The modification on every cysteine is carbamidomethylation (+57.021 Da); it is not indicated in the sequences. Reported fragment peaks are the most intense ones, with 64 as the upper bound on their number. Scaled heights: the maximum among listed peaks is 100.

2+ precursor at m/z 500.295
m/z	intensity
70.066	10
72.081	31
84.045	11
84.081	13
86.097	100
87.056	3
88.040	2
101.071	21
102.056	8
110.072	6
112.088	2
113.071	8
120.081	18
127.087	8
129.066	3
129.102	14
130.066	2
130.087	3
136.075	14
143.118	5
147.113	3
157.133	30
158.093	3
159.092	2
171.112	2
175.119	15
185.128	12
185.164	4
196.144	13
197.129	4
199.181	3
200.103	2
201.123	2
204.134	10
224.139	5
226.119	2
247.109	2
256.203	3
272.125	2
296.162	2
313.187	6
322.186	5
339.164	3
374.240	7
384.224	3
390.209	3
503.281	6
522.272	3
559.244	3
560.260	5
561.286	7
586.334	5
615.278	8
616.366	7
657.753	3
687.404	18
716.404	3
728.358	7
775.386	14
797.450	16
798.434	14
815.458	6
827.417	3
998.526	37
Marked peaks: -
Candidate peptides: unassigned

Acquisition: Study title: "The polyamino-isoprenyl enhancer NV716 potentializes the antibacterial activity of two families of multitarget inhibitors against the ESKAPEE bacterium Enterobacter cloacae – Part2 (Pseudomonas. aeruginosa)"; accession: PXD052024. Taxon: Pseudomonas aeruginosa BWHPSA046. Experimental condition: strain: PAO1; material: total cell lysate; extract: streptavidin enrichment of desthiobiotin-clicked proteins. Proteins were cut into peptides with trypsin. Recorded on Q Exactive Plus. These are deconvoluted peaks, so an ion of higher charge, the precursor included, can appear at its 1+ m/z.